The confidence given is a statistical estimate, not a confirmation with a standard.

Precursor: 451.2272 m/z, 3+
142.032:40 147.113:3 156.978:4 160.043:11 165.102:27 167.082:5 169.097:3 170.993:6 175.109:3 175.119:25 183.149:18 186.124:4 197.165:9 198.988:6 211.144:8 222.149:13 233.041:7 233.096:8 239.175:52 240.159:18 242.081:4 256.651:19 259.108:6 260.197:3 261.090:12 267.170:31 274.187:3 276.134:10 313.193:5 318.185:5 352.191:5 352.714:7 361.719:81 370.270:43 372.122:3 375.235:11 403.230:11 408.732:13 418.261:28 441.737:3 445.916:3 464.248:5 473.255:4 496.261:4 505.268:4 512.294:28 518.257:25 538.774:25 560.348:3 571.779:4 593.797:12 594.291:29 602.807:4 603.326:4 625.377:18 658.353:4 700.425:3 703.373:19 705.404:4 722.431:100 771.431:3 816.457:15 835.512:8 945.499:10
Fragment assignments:
594.29  y9-NH3++
175.12  y1
518.26  y4
538.77  y8++
703.37  y5
816.46  y6
408.73  y6++
593.80  y9-H2O++
403.23  y3
945.50  y7
276.13  b2
259.11  b2-NH3
464.25  y7-H2O++
352.19  y5++
473.26  y7++
602.81  y9++
Top hit: FQMELK(+57.02)DVER (probable)
Mods: carbamidomethylation on K6 | Chemical formula: C58H94N16O19S | Precursor error: -0.3 ppm | Bond coverage: 8 of 9 | Neutral mass: 1350.660 Da

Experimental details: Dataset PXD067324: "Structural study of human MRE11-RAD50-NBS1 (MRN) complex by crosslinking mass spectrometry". In terms of species, the sample is from Homo sapiens. Sample details: material: purified recombinant MRN complex with ATM and DNA; strain: Expi293F (expression host); treatment: BS3 crosslinking with 80 bp dsDNA, ATP and ATM; extract: in-gel trypsin digest. The proteins had been digested by trypsin. Instrument for these spectra: Orbitrap Exploris 480. Processing: isotope clusters collapsed and converted to charge 1; other peaks left as measured.